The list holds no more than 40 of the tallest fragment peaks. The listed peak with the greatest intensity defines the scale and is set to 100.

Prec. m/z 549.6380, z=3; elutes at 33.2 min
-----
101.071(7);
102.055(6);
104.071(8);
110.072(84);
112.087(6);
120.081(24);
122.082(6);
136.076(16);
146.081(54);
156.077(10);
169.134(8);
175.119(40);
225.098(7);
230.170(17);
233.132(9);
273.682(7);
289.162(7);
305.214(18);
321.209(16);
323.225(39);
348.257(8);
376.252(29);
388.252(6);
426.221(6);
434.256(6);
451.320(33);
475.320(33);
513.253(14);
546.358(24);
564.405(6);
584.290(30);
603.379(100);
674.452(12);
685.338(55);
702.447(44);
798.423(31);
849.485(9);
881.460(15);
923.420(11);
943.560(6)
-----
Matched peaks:
110.072	immonium H
112.087	immonium R-NH3
175.119	y1
225.098	internal SH
289.162	y2
305.214	cleaved tag
348.257	a1
376.252	b1
426.221	y3
475.320	b2
513.253	y4
546.358	b3
584.290	y5
603.379	b4
674.452	a5
685.338	y6
702.447	b5
798.423	y7
849.485	b6
881.460	y8-CH4SO
Assignment: [TMTpro]-AVAGVM[Oxidation]ITASHNR
Chance of being right: 0.99
Precursor error: +1.6 ppm
Cleavages seen: 12 of 12
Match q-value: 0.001
Protein match: Glucose 1,6-bisphosphate synthase (PGM2L1, Q6PCE3)
Species: Homo sapiens

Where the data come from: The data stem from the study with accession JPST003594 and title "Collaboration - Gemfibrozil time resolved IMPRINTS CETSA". The sample was prepared from Homo sapiens. Sample details: strain: PC3; fraction: 17. The peptides come from proteins digested with trypsin. How were the spectra acquired? On Q Exactive, using HCD.